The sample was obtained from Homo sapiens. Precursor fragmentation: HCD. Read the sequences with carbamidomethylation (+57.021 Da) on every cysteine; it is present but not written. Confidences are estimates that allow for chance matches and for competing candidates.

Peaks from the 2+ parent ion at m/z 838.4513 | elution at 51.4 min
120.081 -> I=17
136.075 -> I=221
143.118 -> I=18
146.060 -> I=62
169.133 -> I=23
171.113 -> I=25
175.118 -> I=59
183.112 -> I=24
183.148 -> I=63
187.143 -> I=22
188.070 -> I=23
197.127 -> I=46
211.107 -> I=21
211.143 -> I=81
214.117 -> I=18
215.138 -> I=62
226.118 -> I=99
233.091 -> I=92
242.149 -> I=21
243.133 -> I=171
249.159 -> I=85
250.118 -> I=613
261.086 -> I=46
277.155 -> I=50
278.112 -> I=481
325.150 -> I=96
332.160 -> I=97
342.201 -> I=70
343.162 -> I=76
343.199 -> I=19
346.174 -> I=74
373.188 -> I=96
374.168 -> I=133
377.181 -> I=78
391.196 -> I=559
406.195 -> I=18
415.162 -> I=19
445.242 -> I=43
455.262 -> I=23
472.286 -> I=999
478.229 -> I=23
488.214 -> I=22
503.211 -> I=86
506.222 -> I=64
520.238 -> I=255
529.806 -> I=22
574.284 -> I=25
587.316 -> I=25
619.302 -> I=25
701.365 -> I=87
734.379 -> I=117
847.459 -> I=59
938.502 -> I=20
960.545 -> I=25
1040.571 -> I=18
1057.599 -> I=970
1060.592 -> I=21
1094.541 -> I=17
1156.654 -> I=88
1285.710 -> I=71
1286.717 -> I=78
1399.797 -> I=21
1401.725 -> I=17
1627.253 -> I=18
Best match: NYIEVPLIFDPVTR (confidence 0.99)
Elemental formula: C79H122N18O22; Mass error: -6.0 ppm; Share of listed intensity explained: 80%; Bonds covered: 10 of 13; Organism: Homo sapiens
Assigned peaks:
- imm F, 120.081
- imm Y, 136.075
- int(VP-CO), 169.133
- y1, 175.118
- int(PL-CO), 183.148
- int(VP), 197.127
- int(PL), 211.143
- int(IE-CO), 215.138
- int(IE), 243.133
- int(YI-CO), 249.159
- a2, 250.118
- b2-NH3, 261.086
- int(YI), 277.155
- b2, 278.112
- int(IEV), 342.201
- b3-H2O, 373.188
- b3-NH3, 374.168
- b3, 391.196
- int(YIE), 406.195
- y4-NH3, 455.262
- y4, 472.286
- b4-NH3, 503.211
- b4, 520.238
- y5, 587.316
- b5, 619.302
- y6, 734.379
- y7, 847.459
- y8, 960.545
- y9-NH3, 1040.571
- y9, 1057.599
- y11, 1285.710
- y11 isotope, 1286.717